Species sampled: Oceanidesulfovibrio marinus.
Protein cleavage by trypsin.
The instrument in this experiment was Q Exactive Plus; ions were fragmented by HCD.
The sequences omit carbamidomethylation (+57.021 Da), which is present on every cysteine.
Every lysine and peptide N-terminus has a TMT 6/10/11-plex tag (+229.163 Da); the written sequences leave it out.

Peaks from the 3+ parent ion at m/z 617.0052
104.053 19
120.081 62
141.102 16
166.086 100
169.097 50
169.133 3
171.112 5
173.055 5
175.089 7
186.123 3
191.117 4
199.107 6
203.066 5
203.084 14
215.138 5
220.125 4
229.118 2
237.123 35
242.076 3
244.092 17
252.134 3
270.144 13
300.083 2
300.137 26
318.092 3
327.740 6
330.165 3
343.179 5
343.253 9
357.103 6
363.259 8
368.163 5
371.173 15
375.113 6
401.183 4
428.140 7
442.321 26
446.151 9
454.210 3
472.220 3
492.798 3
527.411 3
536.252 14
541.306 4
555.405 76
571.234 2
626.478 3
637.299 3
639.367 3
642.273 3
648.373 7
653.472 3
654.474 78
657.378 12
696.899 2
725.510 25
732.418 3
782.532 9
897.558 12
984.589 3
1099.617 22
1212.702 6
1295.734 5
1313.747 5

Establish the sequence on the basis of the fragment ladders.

Precursor at m/z 617.0052 and 3+, hence neutral mass 1847.994 Da.

y series from the C-terminal end, starting value H2O + H+ (19.018):
y1 166.086: +147.068 = F
y2 237.123: +71.037 = A
y3 368.163: +131.040 = M
y5 536.252: +168.089 = tentatively A + P, order unknown
y6 637.299: +101.047 = T
Beyond the last y ion, up to the whole peptide (MH+): 1211.70 = a stretch that the mass alone does not identify

b series, read from the N-terminus, starting from a proton (1.007):
b1 343.253: +342.246 = L/I with the terminal +229.16
b2 442.321: +99.068 = V
b3 555.405: +113.084 = L/I
b4 654.474: +99.069 = V
b5 725.510: +71.036 = A
b6 782.532: +57.022 = G
b7 897.558: +115.026 = D
b8 984.589: +87.031 = S
b9 1099.617: +115.028 = D
b10 1212.702: +113.085 = L/I
b11 1313.747: +101.045 = T

These singly charged ions give only part of the sequence: LVLVAGDSDLT<168.089>MAF. L is written for L/I.

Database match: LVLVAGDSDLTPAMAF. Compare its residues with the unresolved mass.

PA accounts for the 168.089 gap (calc. 168.090).
The whole peptide comes to 1847.991 Da, against 1847.994 measured.

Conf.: 99%
Fragment ions:
* 166.086 = y1
* 237.123 = y2
* 368.163 = y3
* 536.252 = y5
* 637.299 = y6
* 343.253 = b1
* 442.321 = b2
* 555.405 = b3
* 654.474 = b4
* 725.510 = b5
* 782.532 = b6
* 897.558 = b7
* 984.589 = b8
* 1099.617 = b9
* 1212.702 = b10
* 1313.747 = b11
* 1295.734 = b11-H2O
* 527.411 = a3
* 626.478 = a4
* 141.102 = int. PA-CO
* 169.097 = int. PA
* 171.112 = int. VA
* 173.055 = int. GD
* 175.089 = int. AM-CO
* 199.107 = int. TP
* 203.066 = int. DS
* 203.084 = int. AM
* 215.138 = int. LT
* 229.118 = int. DL
* 244.092 = int. AGD
* 252.134 = int. TPA-H2O
* 270.144 = int. TPA
* 300.083 = int. DSD-H2O
* 300.137 = int. PAM
* 318.092 = int. DSD
* 330.165 = int. DLT
* 371.173 = int. PAMA
* 375.113 = int. GDSD
* 401.183 = int. TPAM
* 104.053 = immonium M
* 120.081 = immonium F